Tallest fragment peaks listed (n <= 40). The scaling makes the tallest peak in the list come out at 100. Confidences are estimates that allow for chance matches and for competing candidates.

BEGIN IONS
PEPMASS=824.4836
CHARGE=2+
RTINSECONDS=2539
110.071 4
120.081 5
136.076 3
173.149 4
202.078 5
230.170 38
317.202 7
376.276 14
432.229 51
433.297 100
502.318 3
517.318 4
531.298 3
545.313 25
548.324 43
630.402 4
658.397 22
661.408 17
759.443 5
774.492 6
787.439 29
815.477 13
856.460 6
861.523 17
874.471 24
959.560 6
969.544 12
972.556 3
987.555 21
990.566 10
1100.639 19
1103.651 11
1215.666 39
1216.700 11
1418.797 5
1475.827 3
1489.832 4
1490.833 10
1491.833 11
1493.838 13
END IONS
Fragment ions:
- y(1) +K(+229.16), 376.28
- y(2) +G, 433.30
- y(3) +N(+0.98), 548.32
- y(4) +L, 661.41
- y(5) +L, 774.49
- y(6) +S, 861.52
- y(7) +E, 990.57
- y(8) +L, 1103.65
- b(1) +(+229.16)-S, 317.20
- b(2) +D, 432.23
- b(3) +I, 545.31
- b(4) +L, 658.40
- b(5) +E, 787.44
- b(6) +S, 874.47
- b(7) +L, 987.56
- b(8) +L, 1100.64
- b(9) +N(+0.98), 1215.67
- y(3)-NH3, 531.30
- y(7)-H2O, 972.56
- b(6)-H2O, 856.46
- b(7)-H2O, 969.54
- a(3), 517.32
- a(4), 630.40
- a(5), 759.44
- a(7), 959.56
- parent-H2O 2+, 815.48
- intact tag, 230.17
Best hit: (+229.16)-SDILESLLN(+0.98)GK(+229.16)
Confidence: 0.99
Modifications: a TMT 6/10/11-plex tag on the N-terminus, deamidation on N9 and a TMT 6/10/11-plex tag on K11
Molecular formula: C67[13C]8H128N14[15N]2O24
Calculated mass: 1646.9496 Da
Precursor mass error: +1.8 ppm
Share of listed intensity explained: 87%
Backbone bonds with an ion: 10 of 10
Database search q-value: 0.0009
Precursor neutral mass: 1646.953 Da
Order taken from the database: none

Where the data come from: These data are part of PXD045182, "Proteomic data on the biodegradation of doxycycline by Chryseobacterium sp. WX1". The sample analysed here came from Chryseobacterium sp. P567. Experimental condition: strain: WX1; material: cells; time: 24 h; medium: doxycycline degradation medium. Cleavage enzyme: trypsin. Fragmentation was carried out by HCD, with Orbitrap Exploris 480 as the instrument.